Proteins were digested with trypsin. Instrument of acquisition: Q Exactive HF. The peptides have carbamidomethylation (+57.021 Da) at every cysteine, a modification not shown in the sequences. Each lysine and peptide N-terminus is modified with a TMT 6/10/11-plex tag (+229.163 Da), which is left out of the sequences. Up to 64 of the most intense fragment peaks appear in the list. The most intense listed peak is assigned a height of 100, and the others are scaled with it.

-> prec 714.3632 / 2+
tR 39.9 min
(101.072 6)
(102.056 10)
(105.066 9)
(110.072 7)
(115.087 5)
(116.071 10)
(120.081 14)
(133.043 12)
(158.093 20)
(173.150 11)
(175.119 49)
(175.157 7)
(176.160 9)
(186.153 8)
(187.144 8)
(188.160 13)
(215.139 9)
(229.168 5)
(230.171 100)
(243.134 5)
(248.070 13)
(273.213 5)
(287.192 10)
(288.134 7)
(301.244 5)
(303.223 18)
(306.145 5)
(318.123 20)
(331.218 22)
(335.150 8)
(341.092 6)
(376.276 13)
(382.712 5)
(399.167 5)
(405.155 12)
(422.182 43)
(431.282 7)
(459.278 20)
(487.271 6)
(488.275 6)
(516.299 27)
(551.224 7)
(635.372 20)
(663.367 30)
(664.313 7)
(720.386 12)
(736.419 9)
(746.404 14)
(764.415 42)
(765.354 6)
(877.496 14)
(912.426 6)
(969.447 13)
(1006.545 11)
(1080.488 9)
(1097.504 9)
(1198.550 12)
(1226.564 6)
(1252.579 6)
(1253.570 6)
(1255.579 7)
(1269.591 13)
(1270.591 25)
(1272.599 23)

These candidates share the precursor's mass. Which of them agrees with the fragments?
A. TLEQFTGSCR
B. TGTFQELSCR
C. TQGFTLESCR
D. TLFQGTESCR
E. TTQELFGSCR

The answer is TQGFTLESCR, option C. b and y ions that find a matching peak: 6 for A, 8 for B, 16 for C, 8 for D and 6 for E.

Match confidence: very strong
Ions assigned:
m/z 101.07: Q immonium
m/z 102.06: E immonium
m/z 120.08: F immonium
m/z 133.04: C(cam) immonium
m/z 158.09: y1-NH3
m/z 175.12: y1
m/z 187.14: internal TL-CO
m/z 215.14: internal TL
m/z 230.17: tag ion
m/z 243.13: internal LE
m/z 248.07: internal SC
m/z 288.13: internal GFT-H2O
m/z 303.22: a1
m/z 306.15: internal GFT
m/z 318.12: y2-NH3
m/z 331.22: b1
m/z 335.15: y2
m/z 405.16: y3-NH3
m/z 422.18: y3
m/z 431.28: a2
m/z 459.28: b2
m/z 516.30: b3
m/z 551.22: y4
m/z 635.37: a4
m/z 663.37: b4
m/z 664.31: y5
m/z 736.42: a5
m/z 746.40: b5-H2O
m/z 764.42: b5
m/z 765.35: y6
m/z 877.50: b6
m/z 912.43: y7
m/z 969.45: y8
m/z 1006.55: b7
m/z 1080.49: y9-NH3
m/z 1097.50: y9